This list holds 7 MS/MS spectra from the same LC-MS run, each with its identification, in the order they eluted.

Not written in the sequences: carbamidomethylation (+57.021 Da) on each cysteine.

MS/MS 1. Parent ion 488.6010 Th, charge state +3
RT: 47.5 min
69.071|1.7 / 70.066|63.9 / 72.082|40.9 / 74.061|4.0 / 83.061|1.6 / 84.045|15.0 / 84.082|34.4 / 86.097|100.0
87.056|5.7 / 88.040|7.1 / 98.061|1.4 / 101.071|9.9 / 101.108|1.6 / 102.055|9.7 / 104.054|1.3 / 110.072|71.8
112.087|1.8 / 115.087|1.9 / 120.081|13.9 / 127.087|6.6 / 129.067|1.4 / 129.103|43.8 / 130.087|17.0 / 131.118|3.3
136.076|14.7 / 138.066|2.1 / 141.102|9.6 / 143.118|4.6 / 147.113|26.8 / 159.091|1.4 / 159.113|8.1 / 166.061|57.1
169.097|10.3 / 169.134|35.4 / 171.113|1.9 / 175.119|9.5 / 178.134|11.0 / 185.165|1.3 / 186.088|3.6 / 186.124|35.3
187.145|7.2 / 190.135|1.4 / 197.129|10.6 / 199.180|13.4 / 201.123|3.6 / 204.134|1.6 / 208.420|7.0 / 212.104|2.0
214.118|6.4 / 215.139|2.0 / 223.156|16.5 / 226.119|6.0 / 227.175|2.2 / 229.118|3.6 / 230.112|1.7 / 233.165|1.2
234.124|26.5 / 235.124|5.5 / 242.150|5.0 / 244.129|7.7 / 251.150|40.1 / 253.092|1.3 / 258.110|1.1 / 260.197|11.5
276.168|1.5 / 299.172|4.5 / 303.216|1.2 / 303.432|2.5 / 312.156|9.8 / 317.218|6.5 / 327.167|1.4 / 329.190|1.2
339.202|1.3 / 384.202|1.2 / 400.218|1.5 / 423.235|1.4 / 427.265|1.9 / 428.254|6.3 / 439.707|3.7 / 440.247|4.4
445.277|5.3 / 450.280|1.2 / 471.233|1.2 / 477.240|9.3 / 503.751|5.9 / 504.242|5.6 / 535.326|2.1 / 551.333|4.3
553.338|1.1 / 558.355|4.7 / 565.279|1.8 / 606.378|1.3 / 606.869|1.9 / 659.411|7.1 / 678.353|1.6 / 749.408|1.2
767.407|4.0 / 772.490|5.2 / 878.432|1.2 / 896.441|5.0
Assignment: NVLIQESETFRK (0.99)
Elemental formula: C64H106N18O21 | Precursor neutral mass: 1462.781 Da
Peak assignments: {"y1": 147.113, "y1(2+)": 74.061, "y2": 303.216, "y3": 450.280, "y4": 551.333, "y4(2+)": 276.168, "y6": 767.407, "y6(2+)": 384.202, "y7": 896.441, "b2": 214.118, "y1-18": 129.103, "y1-17": 130.087, "y6-18": 749.408, "y7-18": 878.432, "y8-18(2+)": 503.751, "y8-17(2+)": 504.242, "a1": 87.056, "a2": 186.124, "imm V": 72.082, "imm E-18": 84.045, "imm K-17": 84.082, "imm L/I": 86.097, "imm Q": 101.071, "imm K": 101.108, "imm E": 102.055, "imm R-17": 112.087, "imm F": 120.081}
Another precursor seems to contribute: IHPVDKLTIQGLK, 3+, precursor 487.97. Ions: b2 251.150, y2 260.197, y3 317.218, y4 445.277, y6 659.411, y7 772.490

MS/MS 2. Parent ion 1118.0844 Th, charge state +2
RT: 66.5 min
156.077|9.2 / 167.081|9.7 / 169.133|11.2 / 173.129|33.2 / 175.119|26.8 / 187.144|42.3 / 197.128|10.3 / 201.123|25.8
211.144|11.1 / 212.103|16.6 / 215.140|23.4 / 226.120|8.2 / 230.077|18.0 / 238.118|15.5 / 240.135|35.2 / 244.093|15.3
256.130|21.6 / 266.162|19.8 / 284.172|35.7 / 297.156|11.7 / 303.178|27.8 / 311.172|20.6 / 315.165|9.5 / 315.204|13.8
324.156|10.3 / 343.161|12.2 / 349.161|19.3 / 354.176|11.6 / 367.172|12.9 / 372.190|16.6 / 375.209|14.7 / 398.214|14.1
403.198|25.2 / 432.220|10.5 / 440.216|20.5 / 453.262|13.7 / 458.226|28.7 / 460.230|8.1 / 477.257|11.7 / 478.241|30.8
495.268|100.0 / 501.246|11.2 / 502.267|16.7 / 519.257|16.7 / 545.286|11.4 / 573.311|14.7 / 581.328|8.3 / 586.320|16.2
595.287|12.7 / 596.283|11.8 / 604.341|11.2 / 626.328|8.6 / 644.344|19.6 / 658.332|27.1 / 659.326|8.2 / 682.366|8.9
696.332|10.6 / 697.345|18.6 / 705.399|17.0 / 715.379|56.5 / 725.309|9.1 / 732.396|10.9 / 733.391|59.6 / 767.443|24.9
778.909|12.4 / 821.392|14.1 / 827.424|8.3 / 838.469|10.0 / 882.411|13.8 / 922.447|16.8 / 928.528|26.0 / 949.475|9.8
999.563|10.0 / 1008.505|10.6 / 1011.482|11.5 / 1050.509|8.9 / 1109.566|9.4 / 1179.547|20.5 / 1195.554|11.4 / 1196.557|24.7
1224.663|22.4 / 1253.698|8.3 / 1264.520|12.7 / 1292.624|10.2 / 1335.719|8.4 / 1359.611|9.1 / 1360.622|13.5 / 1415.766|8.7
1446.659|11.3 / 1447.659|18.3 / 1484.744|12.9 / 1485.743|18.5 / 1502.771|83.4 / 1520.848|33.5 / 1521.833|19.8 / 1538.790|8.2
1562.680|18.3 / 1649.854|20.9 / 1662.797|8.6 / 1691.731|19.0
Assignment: TLGGEKFPLIEQTYYPNHK (0.99)
Elemental formula: C104H155N25O30 | Precursor neutral mass: 2234.154 Da
Peak assignments: {"y2": 284.172, "y3": 398.214, "y4": 495.268, "y5": 658.332, "y6": 821.392, "y7": 922.447, "y8": 1050.509, "y9": 1179.547, "y10": 1292.624, "y12": 1502.771, "y13": 1649.854, "b2": 215.140, "b5": 458.226, "b6": 586.320, "b7": 733.391, "y2-18": 266.162, "y4-18": 477.257, "y4-17": 478.241, "y12-18": 1484.744, "y12-17": 1485.743, "b2-18": 197.128, "b4-18": 311.172, "b5-18": 440.216, "b7-18": 715.379, "a2": 187.144, "a7": 705.399, "prec-17(2+)": 1109.566, "internal-GGE": 244.093, "internal-GEK-18": 297.156, "internal-GEK": 315.165, "internal-PNH": 349.161, "internal-GGEK": 372.190, "internal-EKFP": 502.267, "internal-PLIEQ": 581.328}

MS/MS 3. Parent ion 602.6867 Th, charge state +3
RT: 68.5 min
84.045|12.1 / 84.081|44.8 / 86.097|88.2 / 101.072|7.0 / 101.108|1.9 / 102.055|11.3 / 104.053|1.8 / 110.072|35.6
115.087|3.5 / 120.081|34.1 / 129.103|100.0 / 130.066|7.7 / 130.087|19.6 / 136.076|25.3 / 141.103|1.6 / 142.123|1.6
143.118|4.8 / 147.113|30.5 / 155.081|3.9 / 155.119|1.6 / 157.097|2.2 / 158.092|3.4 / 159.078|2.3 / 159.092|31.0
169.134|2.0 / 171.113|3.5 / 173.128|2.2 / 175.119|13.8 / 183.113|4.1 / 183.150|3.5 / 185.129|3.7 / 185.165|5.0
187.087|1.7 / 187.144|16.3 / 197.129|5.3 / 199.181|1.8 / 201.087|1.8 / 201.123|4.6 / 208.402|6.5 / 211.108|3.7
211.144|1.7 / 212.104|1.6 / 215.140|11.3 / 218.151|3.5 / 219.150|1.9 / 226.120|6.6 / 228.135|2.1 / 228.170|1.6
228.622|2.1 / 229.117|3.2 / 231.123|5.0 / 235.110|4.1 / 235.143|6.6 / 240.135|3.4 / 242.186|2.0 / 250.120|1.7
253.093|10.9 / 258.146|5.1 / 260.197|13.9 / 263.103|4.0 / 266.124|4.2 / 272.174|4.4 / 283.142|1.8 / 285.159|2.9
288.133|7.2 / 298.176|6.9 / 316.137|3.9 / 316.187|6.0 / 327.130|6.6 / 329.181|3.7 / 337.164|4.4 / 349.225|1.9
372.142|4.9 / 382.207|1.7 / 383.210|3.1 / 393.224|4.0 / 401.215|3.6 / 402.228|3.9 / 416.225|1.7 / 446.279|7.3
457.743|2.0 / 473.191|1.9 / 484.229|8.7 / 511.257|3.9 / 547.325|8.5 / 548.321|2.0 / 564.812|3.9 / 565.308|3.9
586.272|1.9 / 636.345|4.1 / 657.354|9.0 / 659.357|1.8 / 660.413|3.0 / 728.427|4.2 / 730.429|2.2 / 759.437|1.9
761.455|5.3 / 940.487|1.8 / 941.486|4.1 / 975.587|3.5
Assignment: VKHDHTLTLTITWLK (0.99)
Elemental formula: C84H136N22O22 | Precursor neutral mass: 1805.038 Da
Peak assignments: {"y1": 147.113, "y2": 260.197, "y3": 446.279, "y4": 547.325, "y5": 660.413, "y6": 761.455, "y8": 975.587, "b2": 228.170, "b7(2+)": 416.225, "y1-18": 129.103, "y1-17": 130.087, "y2-18": 242.186, "b2-17": 211.144, "b8-18(2+)": 457.743, "b10-18(2+)": 564.812, "b10-17(2+)": 565.308, "internal-TLT-18": 298.176, "internal-TLT": 316.187, "internal-ITW-18": 383.210, "internal-ITW": 401.215, "imm K-17": 84.081, "imm L/I": 86.097, "imm K": 101.108, "imm H": 110.072, "imm W": 159.092}

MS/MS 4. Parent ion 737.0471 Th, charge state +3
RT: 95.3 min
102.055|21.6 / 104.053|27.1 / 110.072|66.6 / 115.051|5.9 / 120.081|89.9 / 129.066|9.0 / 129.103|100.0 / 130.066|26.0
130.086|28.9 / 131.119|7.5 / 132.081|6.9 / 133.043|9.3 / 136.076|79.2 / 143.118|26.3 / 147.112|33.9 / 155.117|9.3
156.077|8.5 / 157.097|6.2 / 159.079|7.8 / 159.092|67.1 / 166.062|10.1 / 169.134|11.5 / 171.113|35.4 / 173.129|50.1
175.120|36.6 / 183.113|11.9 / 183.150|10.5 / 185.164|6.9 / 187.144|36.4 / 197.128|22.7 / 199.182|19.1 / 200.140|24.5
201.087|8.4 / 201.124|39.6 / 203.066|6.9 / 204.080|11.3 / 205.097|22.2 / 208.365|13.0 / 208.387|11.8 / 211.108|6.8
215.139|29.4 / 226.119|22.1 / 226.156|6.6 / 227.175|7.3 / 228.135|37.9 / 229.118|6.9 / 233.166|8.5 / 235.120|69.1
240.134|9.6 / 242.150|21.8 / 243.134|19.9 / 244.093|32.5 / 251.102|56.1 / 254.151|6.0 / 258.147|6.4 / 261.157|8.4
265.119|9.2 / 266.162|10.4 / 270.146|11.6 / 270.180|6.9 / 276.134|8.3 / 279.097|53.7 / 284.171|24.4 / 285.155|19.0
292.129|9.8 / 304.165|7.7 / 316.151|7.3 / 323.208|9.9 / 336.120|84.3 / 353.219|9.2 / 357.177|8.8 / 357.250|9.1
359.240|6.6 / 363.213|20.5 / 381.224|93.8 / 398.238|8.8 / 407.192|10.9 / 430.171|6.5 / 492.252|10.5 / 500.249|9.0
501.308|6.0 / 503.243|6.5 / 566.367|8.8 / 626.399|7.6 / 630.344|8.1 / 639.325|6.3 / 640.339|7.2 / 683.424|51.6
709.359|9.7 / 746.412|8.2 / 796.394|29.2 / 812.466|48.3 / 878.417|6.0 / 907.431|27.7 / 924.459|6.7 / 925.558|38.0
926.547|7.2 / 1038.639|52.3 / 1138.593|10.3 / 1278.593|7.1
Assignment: LGLNLDQWMTIQSAEQPHK (0.99)
Elemental formula: C97H153N27O30S | Precursor neutral mass: 2208.119 Da
Peak assignments: {"y1": 147.112, "y2": 284.171, "y3": 381.224, "y6": 709.359, "y7": 796.394, "y8": 924.459, "y10": 1138.593, "b2": 171.113, "b4": 398.238, "y1-18": 129.103, "y1-17": 130.086, "y2-18": 266.162, "y3-18": 363.213, "y4-17": 492.252, "y8-17": 907.431, "a2": 143.118, "internal-GLN": 285.155, "internal-LDQ": 357.177, "internal-DQW": 430.171, "imm E": 102.055, "imm M": 104.053, "imm H": 110.072, "imm W": 159.092}

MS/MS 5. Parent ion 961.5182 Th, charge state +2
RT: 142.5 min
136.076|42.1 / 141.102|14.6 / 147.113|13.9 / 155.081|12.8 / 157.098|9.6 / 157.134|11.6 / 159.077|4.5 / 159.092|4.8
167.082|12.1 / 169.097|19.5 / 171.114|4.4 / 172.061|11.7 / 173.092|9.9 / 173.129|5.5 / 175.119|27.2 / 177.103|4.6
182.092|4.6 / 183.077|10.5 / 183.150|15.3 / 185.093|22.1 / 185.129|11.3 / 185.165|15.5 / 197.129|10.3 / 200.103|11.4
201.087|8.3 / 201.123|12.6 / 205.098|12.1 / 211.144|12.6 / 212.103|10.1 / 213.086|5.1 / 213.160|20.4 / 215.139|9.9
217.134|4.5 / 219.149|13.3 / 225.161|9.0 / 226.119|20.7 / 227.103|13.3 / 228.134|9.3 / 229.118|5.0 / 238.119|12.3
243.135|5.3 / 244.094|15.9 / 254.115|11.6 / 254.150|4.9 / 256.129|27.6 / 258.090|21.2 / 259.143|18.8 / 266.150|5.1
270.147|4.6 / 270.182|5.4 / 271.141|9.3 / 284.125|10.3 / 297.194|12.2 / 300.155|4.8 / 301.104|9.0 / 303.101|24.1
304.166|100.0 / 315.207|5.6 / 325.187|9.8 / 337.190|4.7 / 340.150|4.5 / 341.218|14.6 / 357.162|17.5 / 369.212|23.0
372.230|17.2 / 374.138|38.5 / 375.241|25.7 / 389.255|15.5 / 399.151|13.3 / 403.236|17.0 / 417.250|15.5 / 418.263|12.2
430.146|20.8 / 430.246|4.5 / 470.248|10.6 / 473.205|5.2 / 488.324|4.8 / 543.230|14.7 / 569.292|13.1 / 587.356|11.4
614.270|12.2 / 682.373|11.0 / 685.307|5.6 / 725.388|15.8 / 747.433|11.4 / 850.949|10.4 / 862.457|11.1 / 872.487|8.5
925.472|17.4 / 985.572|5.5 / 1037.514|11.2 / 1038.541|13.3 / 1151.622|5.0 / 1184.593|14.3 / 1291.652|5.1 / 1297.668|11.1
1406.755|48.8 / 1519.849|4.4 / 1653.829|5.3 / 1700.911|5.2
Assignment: VGFVLPSAIINEISFSTK (0.90)
Elemental formula: C90H144N20O26 | Precursor neutral mass: 1921.022 Da
Peak assignments: {"y1": 147.113, "y5": 569.292, "y6": 682.373, "y8": 925.472, "y9": 1038.541, "y10": 1151.622, "y13": 1406.755, "y14": 1519.849, "b2": 157.098, "b3": 304.166, "b4": 403.236, "a4": 375.241}

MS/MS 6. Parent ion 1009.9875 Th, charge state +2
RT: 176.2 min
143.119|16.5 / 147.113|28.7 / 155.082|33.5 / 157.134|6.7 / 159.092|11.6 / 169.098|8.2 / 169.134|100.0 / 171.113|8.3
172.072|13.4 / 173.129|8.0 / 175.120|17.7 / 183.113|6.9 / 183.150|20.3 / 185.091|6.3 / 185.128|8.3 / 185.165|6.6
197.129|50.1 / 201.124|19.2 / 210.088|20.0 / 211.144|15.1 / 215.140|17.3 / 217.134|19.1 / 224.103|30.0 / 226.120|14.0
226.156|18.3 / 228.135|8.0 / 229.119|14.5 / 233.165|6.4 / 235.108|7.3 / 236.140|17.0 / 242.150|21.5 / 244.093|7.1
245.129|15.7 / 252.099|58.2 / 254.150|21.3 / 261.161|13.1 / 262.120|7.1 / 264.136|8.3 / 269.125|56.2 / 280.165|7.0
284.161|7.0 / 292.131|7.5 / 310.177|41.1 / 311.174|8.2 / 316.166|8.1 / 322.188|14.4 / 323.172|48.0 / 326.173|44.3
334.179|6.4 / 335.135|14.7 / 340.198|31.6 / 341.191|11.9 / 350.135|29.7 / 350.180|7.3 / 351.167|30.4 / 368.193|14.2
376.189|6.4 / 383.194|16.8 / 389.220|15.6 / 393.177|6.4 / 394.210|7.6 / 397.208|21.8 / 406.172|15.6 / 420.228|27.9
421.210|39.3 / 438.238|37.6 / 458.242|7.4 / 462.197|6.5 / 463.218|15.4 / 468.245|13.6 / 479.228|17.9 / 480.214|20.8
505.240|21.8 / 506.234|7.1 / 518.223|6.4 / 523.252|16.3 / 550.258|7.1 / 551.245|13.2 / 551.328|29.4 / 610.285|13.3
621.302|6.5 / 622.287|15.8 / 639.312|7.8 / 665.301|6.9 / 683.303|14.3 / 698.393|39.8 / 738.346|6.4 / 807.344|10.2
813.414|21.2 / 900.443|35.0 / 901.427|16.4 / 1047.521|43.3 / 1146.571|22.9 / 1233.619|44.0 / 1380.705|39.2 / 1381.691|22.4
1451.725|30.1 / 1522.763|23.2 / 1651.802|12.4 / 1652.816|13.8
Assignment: NGPVEAAFSVFSDFLQYK (0.99)
Elemental formula: C95H135N21O28 | Precursor neutral mass: 2017.960 Da
Peak assignments: {"y1": 147.113, "y2": 310.177, "y3": 438.238, "y4": 551.328, "y5": 698.393, "y6": 813.414, "y7": 900.443, "y8": 1047.521, "y9": 1146.571, "y10": 1233.619, "y11": 1380.705, "y12": 1451.725, "y13": 1522.763, "y14": 1651.802, "b2": 172.072, "b3": 269.125, "b4": 368.193, "b7": 639.312, "y3-18": 420.228, "y3-17": 421.210, "b3-17": 252.099, "b4-18": 350.180, "b4-17": 351.167, "b5-18": 479.228, "b5-17": 480.214, "b6-18": 550.258, "b6-17": 551.245, "b7-18": 621.302, "b7-17": 622.287, "a4": 340.198, "internal-GPV": 254.150, "internal-FSV-18": 316.166, "internal-PVE": 326.173, "internal-FSV": 334.179, "internal-FSD": 350.135, "internal-DFL": 376.189, "internal-GPVE": 383.194, "internal-FLQ": 389.220, "internal-PVEA": 397.208, "internal-SDFL": 463.218, "internal-PVEAA": 468.245, "y14 isotope": 1652.816}

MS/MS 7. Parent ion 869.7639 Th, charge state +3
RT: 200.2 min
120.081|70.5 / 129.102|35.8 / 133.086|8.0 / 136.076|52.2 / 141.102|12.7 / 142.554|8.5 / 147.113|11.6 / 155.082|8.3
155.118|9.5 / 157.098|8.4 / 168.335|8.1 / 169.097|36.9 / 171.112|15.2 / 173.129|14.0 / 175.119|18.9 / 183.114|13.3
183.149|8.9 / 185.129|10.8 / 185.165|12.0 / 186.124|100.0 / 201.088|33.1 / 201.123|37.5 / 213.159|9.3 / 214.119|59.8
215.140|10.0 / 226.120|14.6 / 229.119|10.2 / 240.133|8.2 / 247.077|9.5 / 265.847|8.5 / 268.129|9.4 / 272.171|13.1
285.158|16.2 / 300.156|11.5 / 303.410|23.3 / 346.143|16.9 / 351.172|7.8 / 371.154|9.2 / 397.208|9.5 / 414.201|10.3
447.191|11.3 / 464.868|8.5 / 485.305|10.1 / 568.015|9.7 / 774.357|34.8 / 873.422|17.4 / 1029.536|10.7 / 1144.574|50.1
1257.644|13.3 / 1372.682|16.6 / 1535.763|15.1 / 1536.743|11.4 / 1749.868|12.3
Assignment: NVAELTVMDVYDIASLVGHEFER (0.99)
Elemental formula: C115H179N29O38S | Precursor neutral mass: 2606.270 Da
Peak assignments: {"y1": 175.119, "y3(2+)": 226.120, "y6": 774.357, "y7": 873.422, "y10": 1144.574, "y11": 1257.644, "y12": 1372.682, "y13": 1535.763, "y15": 1749.868, "b2": 214.119, "b3": 285.158, "b4": 414.201, "b3-17": 268.129, "a2": 186.124, "internal-VG-28": 129.102, "internal-VG": 157.098, "internal-VA": 171.112, "internal-TV-28": 173.129, "internal-TV-18": 183.114, "internal-IA": 185.129, "internal-LV-28": 185.165, "internal-AE": 201.088, "internal-TV": 201.123, "internal-LV": 213.159, "internal-LT": 215.140, "internal-DI": 229.119, "internal-MD": 247.077, "internal-VAE": 300.156, "internal-VMD": 346.143, "internal-TVMD": 447.191, "imm F": 120.081, "imm Y": 136.076}

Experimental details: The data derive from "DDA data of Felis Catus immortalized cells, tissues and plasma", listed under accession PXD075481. Organism of origin: Felis catus. Experimental condition: material: brain tissue; health: healthy. Protease: trypsin. Setup: Q Exactive HF, HCD.